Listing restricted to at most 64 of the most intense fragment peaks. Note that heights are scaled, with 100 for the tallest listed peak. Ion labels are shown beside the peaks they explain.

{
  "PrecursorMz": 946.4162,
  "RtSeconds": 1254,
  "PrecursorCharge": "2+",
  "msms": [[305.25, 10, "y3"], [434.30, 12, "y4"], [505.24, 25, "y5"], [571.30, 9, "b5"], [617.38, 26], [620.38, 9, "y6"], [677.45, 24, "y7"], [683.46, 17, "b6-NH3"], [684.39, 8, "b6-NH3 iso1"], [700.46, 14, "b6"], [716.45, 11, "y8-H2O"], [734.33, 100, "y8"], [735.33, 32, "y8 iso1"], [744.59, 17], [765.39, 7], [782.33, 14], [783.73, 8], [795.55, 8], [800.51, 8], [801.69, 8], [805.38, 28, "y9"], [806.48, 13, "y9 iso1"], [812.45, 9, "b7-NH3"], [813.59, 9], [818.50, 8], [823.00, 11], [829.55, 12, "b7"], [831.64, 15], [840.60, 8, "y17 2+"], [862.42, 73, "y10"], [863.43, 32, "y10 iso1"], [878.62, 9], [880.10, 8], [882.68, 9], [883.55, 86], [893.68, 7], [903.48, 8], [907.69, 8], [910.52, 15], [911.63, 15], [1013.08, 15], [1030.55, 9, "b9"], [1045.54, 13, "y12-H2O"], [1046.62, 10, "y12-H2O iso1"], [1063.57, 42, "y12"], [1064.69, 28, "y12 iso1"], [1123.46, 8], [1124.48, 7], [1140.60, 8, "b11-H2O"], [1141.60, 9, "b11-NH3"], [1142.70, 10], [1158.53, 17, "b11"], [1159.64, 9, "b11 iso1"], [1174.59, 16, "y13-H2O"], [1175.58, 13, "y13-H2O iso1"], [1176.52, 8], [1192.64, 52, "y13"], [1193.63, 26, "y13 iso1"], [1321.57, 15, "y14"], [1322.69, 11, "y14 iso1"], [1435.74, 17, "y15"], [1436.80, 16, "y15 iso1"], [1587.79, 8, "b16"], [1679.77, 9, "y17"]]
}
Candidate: LVDENEENSGAGGDAEGTK (confidence 99%)
Formula: C74H118N22O36
Monoisotopic mass: 1890.8079 Da
Error: +5.3 ppm
Matched intensity: 69%
Bonds covered: 13 of 18
Precursor neutral mass: 1890.818 Da
Residues the ladder does not order: L1-V2, D3-E4, N8-S9, G17-K19

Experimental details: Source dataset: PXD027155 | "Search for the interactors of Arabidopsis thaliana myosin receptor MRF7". Sample source (organism): Arabidopsis thaliana. Sample conditions: strain: Col-0; material: whole seedlings; genotype: overexpression of GFP-ΔMRF7 (lacking DUF593); treatment: GFP-Trap pull-down; time: 2 weeks; medium: half-strength MS agar; extract: GFP-Trap co-immunoprecipitate, in-gel trypsin digest. Proteins were cut into peptides with trypsin. Instrument: LTQ Orbitrap Velos, CID. Fragment tolerance: 0.5 m/z.